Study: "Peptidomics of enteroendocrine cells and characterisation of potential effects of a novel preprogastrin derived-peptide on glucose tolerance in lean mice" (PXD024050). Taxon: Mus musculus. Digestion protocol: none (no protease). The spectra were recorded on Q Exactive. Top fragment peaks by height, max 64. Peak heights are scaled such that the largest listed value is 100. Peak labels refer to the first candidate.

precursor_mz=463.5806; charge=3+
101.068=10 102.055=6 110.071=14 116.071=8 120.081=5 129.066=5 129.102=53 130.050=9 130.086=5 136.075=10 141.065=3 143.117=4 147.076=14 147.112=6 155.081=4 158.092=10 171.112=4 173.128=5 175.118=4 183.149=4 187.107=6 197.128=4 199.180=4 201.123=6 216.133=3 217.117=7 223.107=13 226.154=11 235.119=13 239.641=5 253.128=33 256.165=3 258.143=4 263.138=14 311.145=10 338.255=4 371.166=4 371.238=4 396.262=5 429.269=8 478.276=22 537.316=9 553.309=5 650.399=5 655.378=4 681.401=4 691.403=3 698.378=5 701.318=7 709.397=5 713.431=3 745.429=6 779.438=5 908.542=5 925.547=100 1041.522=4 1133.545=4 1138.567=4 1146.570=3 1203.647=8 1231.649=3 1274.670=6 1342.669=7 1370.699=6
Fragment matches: y2 = 253.128, y4 = 478.276, H immonium = 110.071, y2-H2O = 235.119, a2 = 158.092, y11 = 1203.647, b7 = 701.318, y7 = 745.429, y12 = 1274.670, y4++ = 239.641
Rank 1: NASKQDGPLPKPH (very high)
Modified residues: none
Precursor mass error: -0.6 ppm
Intensity explained: 21%
Bonds covered: 6 of 12
Protein's organism: Mus musculus
Measured neutral mass: 1387.720 Da
Residues whose order the peaks leave open: S3-D6, P8-L9, P10-K11, P12-H13